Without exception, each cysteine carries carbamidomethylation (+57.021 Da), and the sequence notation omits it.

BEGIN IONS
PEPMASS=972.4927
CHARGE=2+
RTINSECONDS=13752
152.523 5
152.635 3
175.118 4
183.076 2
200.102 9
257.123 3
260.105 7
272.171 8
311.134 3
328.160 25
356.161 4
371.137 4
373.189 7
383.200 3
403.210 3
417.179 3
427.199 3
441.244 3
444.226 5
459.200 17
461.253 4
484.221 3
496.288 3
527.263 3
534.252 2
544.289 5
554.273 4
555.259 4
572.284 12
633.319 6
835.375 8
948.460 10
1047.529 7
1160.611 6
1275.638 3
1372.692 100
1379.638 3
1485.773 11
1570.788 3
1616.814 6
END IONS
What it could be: {"AQQMLPDVVITDVMMPR": "98%"}
Formula: C83H142N22O25S3; Precursor error: +1.5 ppm; Matched intensity: 76%; Bond coverage: 11 of 16; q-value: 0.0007; Precursor neutral mass: 1942.971 Da; Order not shown by the fragments: A1-Q2, V8-D12
Fragment matches: y1 (175.118); b2-NH3 (183.076); b2 (200.102); internal QQ (257.123); internal QM (260.105); y2 (272.171); b3-NH3 (311.134); b3 (328.160); internal QML (373.189); y3 (403.210); b4 (459.200); y4 (534.252); a5 (544.289); b5-H2O (554.273); b5-NH3 (555.259); b5 (572.284); y5 (633.319); y10 (1160.611); y11 (1275.638); y12 (1372.692); y13 (1485.773); y14 (1616.814)

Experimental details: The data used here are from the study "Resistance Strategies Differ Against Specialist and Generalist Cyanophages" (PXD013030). Sample conditions: organism: Synechococcus; treatment: cyanophage infection. Peptides were generated by digestion with trypsin. Precursors were fragmented using HCD; instrument: Q Exactive.